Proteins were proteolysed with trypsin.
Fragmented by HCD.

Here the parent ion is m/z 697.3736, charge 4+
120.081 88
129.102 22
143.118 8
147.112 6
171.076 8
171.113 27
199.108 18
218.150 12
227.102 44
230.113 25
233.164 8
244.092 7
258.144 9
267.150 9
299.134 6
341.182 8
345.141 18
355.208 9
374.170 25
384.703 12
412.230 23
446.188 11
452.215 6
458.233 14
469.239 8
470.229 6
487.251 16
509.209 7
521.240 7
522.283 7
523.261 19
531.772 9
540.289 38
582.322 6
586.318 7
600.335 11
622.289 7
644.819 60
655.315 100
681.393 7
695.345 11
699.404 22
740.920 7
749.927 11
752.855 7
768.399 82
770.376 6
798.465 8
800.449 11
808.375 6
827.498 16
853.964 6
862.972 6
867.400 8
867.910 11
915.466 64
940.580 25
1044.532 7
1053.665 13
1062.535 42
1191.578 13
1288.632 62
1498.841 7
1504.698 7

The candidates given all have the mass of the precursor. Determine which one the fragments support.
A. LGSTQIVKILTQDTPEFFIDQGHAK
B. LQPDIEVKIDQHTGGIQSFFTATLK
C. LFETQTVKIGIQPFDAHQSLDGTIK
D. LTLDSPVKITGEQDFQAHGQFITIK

LGSTQIVKILTQDTPEFFIDQGHAK, option A. Matched b and y ions per candidate: 30 for A, 2 for B, 2 for C and 1 for D.

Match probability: 99%
Peak identities:
- 120.081: imm. F
- 129.102: y1-H2O
- 143.118: a2
- 147.112: y1
- 171.113: b2
- 199.108: internal TP
- 218.150: y2
- 227.102: internal PE
- 230.113: internal TQ
- 244.092: internal QD
- 258.144: b3
- 341.182: b4-H2O
- 345.141: internal TQD
- 355.208: y3
- 374.170: internal PEF
- 384.703: y7^2
- 412.230: y4
- 446.188: internal TQDT
- 458.233: y8^2
- 469.239: b5-H2O
- 470.229: b5-NH3
- 487.251: b5
- 521.240: internal PEFF
- 523.261: y5-NH3
- 531.772: y9^2
- 540.289: y5
- 582.322: b6-H2O
- 600.335: b6
- 644.819: y11^2
- 655.315: y6
- 681.393: b7-H2O
- 695.345: y12^2
- 699.404: b7
- 740.920: b14-H2O^2
- 749.927: b14^2
- 752.855: y13^2
- 768.399: y7
- 808.375: y14-NH3^2
- 827.498: b8
- 853.964: b16-H2O^2
- 862.972: b16^2
- 915.466: y8
- 940.580: b9
- 1044.532: y18^2
- 1053.665: b10
- 1062.535: y9
- 1191.578: y10
- 1288.632: y11
- 1498.841: b14
- 1504.698: y13